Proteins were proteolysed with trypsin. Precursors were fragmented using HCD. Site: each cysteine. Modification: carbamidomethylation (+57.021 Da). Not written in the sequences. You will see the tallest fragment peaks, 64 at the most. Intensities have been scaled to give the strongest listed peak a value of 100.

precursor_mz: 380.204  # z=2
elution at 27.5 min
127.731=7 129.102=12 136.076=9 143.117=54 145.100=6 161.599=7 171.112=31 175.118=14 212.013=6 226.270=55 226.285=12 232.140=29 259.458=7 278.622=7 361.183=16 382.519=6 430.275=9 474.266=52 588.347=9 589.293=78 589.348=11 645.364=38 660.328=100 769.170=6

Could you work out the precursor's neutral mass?
758.393 Da, the result of (m/z minus 1.00728) times 2.

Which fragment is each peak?
y1	175.118
y2	232.140
y3	361.183
y4	474.266
y5	589.293
y6	660.328
b2	171.112
a2	143.117

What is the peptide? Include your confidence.
- VADLEGR - very high, 99%

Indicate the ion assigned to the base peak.
The peak at m/z 660.328 is y6: the last 6 residues (ADLEGR), charge 1+.

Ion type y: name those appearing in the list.
y1, y2, y3, y4, y5 and y6.